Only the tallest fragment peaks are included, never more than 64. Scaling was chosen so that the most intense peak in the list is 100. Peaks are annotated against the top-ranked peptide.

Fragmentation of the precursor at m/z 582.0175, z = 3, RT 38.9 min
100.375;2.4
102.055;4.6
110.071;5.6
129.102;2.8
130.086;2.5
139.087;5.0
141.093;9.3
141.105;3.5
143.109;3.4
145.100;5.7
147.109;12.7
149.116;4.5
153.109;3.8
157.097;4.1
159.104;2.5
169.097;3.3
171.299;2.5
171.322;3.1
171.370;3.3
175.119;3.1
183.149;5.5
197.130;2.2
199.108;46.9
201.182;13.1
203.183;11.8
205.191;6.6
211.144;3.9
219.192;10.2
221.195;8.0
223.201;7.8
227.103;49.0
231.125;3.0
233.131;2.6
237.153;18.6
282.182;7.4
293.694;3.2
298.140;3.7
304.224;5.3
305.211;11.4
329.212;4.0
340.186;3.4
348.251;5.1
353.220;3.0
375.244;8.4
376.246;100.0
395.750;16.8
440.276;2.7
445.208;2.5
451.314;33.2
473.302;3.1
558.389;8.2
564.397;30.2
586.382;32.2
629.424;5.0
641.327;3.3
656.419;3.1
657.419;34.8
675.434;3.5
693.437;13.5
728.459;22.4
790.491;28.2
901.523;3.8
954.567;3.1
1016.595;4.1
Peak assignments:
ion	m/z
y1+ +K[iTRAQ8plex]	451.314
y2+ +L	564.397
y3+ +E	693.437
y4+ +P	790.491
y4++	395.750
y6+ +PE	1016.595
b1+ +[iTRAQ8plex]-A	376.246
b2+ +P	473.302
b3+ +I	586.382
b4+ +A	657.419
b5+ +A	728.459
b7+ +PE	954.567
y3-H2O+	675.434
y5-H2O+	901.523
a1+	348.251
a3+	558.389
a4+	629.424
int(AP)	169.097
int(PI-CO)	183.149
int(PE-CO)	199.108
int(PI)	211.144
int(PE)	227.103
int(APE)	298.140
int(PEL)	340.186
Imm-E	102.055
intact tag	305.211
Shortlist:
1. [iTRAQ8plex]-APIAAPEPELK[iTRAQ8plex] - almost certain, 99%
Calculated monoisotopic mass: 1743.0392 Da
Precursor mass error: -4.9 ppm
Explained intensity: 70%
Bonds covered: 9 of 10
Neutral mass: 1743.031 Da

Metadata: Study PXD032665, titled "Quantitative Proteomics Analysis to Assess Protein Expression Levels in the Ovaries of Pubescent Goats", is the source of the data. Derived from Capra hircus. Sample details: strain: Anhui white goat; material: ovary; itraq mix: prepubertal and pubertal ovaries. The proteins underwent trypsin digestion. Mass spectrometer used: Q Exactive HF.